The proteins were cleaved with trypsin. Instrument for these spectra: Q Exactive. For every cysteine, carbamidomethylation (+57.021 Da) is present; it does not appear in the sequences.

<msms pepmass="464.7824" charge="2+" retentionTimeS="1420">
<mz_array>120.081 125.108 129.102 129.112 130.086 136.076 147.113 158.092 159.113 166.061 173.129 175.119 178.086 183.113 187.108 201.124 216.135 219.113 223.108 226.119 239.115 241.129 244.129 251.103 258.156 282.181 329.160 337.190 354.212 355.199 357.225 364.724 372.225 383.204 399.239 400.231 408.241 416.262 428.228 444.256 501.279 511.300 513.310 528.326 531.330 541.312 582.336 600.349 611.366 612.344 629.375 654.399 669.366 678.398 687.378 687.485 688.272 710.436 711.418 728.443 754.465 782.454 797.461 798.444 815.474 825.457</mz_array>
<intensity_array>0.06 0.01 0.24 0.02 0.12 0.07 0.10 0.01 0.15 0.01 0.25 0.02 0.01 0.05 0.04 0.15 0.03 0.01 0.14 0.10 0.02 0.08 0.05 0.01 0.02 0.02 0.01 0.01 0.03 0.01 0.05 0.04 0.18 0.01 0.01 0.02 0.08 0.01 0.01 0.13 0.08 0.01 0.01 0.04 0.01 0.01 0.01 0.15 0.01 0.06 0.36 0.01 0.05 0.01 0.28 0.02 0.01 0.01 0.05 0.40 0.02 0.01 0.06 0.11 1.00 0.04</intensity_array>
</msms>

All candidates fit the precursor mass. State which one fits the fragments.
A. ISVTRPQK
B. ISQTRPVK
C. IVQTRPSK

(A)
b and y ions matched in the spectrum: 11 for A, 7 for B and 4 for C.

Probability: 99%
Fragment annotation:
y7	815.474
y6	728.443
y5	629.375
a2	173.129
y1-H2O	129.102
y3	372.225
b2	201.124
internal SV-CO	159.113
internal SVTR	444.256
y1-NH3	130.086
y7-NH3	798.444
y1	147.113
internal PQ	226.119
y7++	408.241
y5-NH3	612.344
y7-H2O	797.461
b2-H2O	183.113
y6-NH3	711.418
internal VTR	357.225
y4	528.326
y6++	364.724
internal SV	187.108
y3-H2O	354.212
b3-H2O	282.181
internal TR	258.156
b7	782.454
y3-NH3	355.199
y5-H2O	611.366
y4-NH3	511.300
y6-H2O	710.436
y7-H2O++	399.239
b6	654.399